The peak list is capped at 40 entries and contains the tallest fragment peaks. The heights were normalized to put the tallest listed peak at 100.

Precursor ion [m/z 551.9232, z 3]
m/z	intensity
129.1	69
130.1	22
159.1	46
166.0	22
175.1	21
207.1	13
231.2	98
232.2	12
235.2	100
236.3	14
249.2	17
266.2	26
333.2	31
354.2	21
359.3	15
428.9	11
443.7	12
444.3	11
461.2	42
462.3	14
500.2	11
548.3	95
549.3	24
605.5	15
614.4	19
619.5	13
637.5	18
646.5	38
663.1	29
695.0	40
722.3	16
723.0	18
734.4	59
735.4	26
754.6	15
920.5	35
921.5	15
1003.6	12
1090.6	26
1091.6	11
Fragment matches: 175.1 = y1 +R | 333.2 = y3 +AS | 231.2 = y4²⁺ +Q | 548.3 = y5 +S | 734.4 = y6 +W | 646.5 = y11²⁺ | 695.0 = y12²⁺ +P | 266.2 = b2 +KH | 500.2 = b4 +PH | 444.3 = y4-NH3 | 637.5 = y11-H2O²⁺ | 754.6 = y13-H2O²⁺ | 249.2 = b2-NH3 | 920.5 = y8 or b8 | 159.1 = Imm-W | 549.3 = y5 iso1 | 735.4 = y6 iso1
Top candidate: KHPHSM[Oxidation]GEWSQASR
How sure: 99%
Modifications: oxidation on M6; Formula: C69H104N24O22S; Mass error: -0.0 ppm; Matched intensity: 53%; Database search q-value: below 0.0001; Protein match: Isocitrate dehydrogenase [NADP] (MSMEG_1654, A0QSZ3); Position in protein: 159-172; Protein's organism: Mycolicibacterium smegmatis; Order not shown by the fragments: K1-H2, S5-E8, A12-S13

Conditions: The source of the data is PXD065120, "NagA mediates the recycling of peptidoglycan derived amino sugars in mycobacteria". Organism of origin: Mycolicibacterium smegmatis. Sample details: material: whole cells; medium: Middlebrook 7H9; time: mid-exponential phase (OD600 0.8); genotype: wild type. The sample was digested using trypsin. Note that the instrument was Orbitrap Fusion. MS2 resolution: low (0.5 m/z tolerance).